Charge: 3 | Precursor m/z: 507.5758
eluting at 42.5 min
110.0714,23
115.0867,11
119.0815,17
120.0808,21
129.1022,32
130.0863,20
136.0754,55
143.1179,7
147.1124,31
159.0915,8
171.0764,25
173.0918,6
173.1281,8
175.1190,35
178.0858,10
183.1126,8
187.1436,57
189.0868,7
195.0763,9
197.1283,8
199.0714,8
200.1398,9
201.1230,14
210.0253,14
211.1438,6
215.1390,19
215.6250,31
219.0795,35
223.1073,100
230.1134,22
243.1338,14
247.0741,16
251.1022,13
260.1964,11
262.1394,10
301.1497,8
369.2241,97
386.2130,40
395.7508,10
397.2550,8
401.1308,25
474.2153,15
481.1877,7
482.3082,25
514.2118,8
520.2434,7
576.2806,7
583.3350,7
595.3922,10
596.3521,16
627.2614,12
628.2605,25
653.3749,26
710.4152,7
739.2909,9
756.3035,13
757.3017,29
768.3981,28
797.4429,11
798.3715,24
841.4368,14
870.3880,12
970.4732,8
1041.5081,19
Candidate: SYTQAEGSNWHLK
Probability: 99%
Calculated mass: 1519.7056 Da; Bond coverage: 8 of 12
Assignments: 223.1073 -> a2; 136.0754 -> immonium Y; 129.1022 -> y1-18; 147.1124 -> y1; 110.0714 -> immonium H; 130.0863 -> y1-17; 1041.5081 -> y9; 841.4368 -> y7; 251.1022 -> b2; 260.1964 -> y2; 397.2550 -> y3; 301.1497 -> internal-TQA; 159.0915 -> immonium W; 970.4732 -> y8; 583.3350 -> y4; 576.2806 -> y10-18^2

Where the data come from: The digest was prepared with trypsin. The mass spectrometer used was Q Exactive HF-X, with HCD as the fragmentation method.